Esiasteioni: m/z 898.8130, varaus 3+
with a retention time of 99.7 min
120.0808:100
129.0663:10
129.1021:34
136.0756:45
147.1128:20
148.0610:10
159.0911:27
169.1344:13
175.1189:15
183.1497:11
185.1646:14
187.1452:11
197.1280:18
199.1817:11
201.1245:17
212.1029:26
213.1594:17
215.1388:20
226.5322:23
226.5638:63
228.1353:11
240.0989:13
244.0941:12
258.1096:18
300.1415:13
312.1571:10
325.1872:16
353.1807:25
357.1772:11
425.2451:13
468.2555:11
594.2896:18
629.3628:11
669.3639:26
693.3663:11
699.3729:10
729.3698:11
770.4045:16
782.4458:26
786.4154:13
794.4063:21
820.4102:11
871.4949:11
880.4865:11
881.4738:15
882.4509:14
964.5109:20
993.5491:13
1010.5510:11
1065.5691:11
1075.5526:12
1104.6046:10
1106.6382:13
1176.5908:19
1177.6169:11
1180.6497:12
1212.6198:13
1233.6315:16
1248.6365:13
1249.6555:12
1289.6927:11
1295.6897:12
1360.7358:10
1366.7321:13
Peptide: LPDVIMIPNIPMALTNDWALDLTK [0.90]
Mods: none
Elemental formula: C123H200N28O35S2
Share of listed intensity explained: 23%
Bonds covered: 10 of 23
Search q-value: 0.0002
From protein: Carbohydrate ABC transporter substrate-binding protein, CUT1 family (Ferpe_0815, H9UBN8)
Protein's organism: Fervidobacterium pennivorans
Neutral mass: 2693.417 Da
Peak annotations: 147.1128 = y1 +K, 1075.5526 = y9, 1176.5908 = y10 +T, 1289.6927 = y11 +L, 1360.7358 = y12 +A, 425.2451 = b4, 669.3639 = b6 +IM, 782.4458 = b7 +I, 993.5491 = b9 +PN, 1106.6382 = b10 +I, 129.1021 = y1-H2O, 1233.6315 = y22-H2O^2, 183.1497 = a2, 159.0911 = imm W

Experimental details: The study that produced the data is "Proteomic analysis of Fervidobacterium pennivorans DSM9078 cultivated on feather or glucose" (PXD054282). organism=Fervidobacterium pennivorans DSM 9078. Sample conditions: strain: DSM 9078; genome: CP003260. The protein sample was treated with trypsin for digestion. Acquired on Orbitrap Exploris 480.